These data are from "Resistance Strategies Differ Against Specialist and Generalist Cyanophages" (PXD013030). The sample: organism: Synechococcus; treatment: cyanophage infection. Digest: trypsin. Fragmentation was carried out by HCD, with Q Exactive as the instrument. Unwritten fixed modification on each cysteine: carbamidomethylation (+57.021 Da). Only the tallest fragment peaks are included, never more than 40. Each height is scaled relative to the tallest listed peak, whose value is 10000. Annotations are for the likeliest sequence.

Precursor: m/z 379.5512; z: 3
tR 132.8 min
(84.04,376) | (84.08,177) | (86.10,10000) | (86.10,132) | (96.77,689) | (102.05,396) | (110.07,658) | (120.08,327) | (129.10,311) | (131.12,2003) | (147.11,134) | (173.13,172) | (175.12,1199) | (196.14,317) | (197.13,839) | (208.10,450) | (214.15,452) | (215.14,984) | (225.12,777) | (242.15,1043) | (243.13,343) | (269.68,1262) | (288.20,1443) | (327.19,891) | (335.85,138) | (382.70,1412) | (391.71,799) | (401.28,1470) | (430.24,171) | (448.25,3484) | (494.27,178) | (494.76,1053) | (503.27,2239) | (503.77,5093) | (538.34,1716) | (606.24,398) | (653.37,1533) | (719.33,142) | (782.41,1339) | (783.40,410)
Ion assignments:
- 175.12: y1
- 288.20: y2
- 401.28: y3
- 538.34: y4
- 269.68: y4 2+
- 653.37: y5
- 327.19: y5 2+
- 782.41: y6
- 391.71: y6 2+
- 448.25: y7 2+
- 242.15: b2
- 382.70: y6-H2O 2+
- 503.27: y8-H2O 2+
- 503.77: y8-NH3 2+
- 225.12: b2-NH3
- 719.33: b6-NH3
- 214.15: a2
- 215.14: internal-LE-CO
- 243.13: internal-LE
- 84.04: Imm-E-H2O
- 86.10: Imm-L/I
- 102.05: Imm-E
- 110.07: Imm-H
Top hit: LQLEDHLLR (99%)
Molecular formula: C50H85N15O15
Calculated monoisotopic mass: 1135.6350 Da
Explained intensity: 83%
Bond coverage: 7 of 8
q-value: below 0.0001
Stretches of unproven order: L1-Q2